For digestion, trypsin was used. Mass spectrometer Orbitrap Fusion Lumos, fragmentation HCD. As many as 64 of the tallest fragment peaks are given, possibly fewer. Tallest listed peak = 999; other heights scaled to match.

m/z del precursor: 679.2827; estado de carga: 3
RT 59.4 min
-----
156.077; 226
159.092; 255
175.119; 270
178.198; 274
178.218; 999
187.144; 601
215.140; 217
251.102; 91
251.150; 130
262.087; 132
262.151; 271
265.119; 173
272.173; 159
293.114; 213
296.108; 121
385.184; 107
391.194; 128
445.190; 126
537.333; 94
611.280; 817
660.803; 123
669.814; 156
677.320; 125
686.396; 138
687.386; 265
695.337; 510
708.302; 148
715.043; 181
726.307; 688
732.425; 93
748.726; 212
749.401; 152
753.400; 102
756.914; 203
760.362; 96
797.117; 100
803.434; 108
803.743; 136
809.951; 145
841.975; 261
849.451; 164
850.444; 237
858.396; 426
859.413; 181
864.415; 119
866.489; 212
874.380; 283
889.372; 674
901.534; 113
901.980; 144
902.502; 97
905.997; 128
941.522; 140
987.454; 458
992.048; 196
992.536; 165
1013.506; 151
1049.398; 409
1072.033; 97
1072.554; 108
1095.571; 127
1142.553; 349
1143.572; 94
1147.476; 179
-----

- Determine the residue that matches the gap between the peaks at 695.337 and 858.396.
  The separation is 163.059, consistent with tyrosine (Y) at residue mass 163.063.

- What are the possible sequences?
  LHDTLDYEC[Carbamidomethyl]YDGYESR
Estimated probability: 99%

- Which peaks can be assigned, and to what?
  175.119 [y1]; 251.150 [b2]; 262.151 [y2]; 391.194 [y3]; 445.190 [y7(2+)]; 611.280 [y5]; 677.320 [b6-18]; 695.337 [b6]; 708.302 [y6-18]; 726.307 [y6]; 858.396 [b7]; 889.372 [y7]; 1049.398 [y8]; 1147.476 [b9]

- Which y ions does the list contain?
  y1, y2, y3, y5, y6, y7 and y8.

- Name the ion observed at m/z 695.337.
  The peak at m/z 695.337 is the ion b6, which here means the first 6 residues (LHDTLD), charge 1+.